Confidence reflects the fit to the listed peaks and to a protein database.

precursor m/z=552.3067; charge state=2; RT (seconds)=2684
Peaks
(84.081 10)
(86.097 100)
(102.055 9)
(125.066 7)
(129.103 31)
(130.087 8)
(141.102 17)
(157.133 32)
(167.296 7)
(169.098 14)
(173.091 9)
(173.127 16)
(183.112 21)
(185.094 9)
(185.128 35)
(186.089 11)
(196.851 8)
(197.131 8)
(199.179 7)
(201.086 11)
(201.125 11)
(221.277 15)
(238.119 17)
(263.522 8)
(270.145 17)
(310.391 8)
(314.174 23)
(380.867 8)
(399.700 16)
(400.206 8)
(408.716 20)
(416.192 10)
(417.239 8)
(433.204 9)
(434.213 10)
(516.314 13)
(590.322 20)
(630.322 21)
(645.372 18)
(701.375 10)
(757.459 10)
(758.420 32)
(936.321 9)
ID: unassigned
Precursor neutral mass: 1102.599 Da

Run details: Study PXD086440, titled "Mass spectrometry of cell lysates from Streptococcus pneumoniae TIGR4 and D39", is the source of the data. Organisms in this study: Streptococcus pneumoniae TIGR4 and Streptococcus pneumoniae D39. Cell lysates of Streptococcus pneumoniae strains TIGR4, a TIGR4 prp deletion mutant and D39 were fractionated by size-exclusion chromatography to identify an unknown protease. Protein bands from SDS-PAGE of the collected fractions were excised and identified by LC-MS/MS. Protein cleavage by trypsin. MS instrument: Q Exactive HF | fragmentation: HCD.